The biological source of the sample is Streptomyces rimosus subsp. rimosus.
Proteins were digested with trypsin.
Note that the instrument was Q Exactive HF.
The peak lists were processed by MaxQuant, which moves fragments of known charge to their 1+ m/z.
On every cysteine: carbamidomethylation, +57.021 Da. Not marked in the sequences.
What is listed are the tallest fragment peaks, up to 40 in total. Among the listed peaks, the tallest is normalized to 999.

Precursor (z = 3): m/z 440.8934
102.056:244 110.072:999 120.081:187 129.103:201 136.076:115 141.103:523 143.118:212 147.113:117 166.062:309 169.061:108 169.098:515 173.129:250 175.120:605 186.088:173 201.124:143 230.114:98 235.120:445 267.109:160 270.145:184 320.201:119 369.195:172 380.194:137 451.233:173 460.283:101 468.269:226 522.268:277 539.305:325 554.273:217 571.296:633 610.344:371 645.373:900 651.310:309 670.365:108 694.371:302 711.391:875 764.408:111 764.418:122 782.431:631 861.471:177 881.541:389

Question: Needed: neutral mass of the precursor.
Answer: Multiplying (m/z − 1.00728) by 3 gives a neutral mass of 1319.658 Da.

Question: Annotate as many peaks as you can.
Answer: imm(E) (102.056), imm(H) (110.072), y2 (230.114), b2 (267.109), b3 (380.194), b4 (451.233), b5 (522.268), y5-17 (554.273), y5 (571.296), b6 (651.310), y6 (670.365)

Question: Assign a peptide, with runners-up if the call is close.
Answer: HELAAEVGQRPN
How sure: 0.99

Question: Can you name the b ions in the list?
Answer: b2, b3, b4, b5 and b6.

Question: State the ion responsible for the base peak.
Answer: The identity of the m/z 110.072 peak is imm(H): the immonium ion of histidine.

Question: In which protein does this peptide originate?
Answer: carbonic anhydrase (mtcA1, A0ABY3Z9C0), residues 124 to 135.

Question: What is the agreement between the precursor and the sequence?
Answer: The error is +0.1 ppm relative to the theoretical m/z of 440.8933.